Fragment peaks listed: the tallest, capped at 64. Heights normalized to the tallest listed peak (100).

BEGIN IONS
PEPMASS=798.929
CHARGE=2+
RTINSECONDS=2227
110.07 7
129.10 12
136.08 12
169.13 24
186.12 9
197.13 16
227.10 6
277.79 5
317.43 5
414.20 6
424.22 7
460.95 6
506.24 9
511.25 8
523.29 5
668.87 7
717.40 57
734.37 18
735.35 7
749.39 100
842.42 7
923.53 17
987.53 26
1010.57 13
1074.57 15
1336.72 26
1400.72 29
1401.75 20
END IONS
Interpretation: VPPTQSPALSIPM(ox)SR (90%)
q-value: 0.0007; From protein: Altered inheritance of mitochondria protein 19, mitochondrial (AIM19, P40502); Organism: Saccharomyces cerevisiae; Neutral mass: 1595.843 Da
Marked peaks:
506.24,y4
987.53,y9
1074.57,y10
1400.72,y13
749.39,y14 2+
197.13,b2
523.29,b5
923.53,y9-CH4SO
1010.57,y10-CH4SO
1336.72,y13-CH4SO
717.40,y14-CH4SO 2+
169.13,a2
414.20,int PTQS
424.22,int PPTQ
511.25,int PPTQS

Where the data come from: Source species: Saccharomyces cerevisiae. Percoll-gradient purified mitochondria from YPGlyA-grown cells, guanidine lysis, acetone precipitation, tryptic digestion; Evosep One with Orbitrap Exploris 480, DDA positive mode; searches include phosphoadenosine (HKSTY) and phosphorylation variable modifications. Recorded for this sample: material: mitochondria; genotype: wild type; method: Orbitrap Exploris 480, DDA positive mode. The protease used was trypsin. Fragmentation mode: HCD.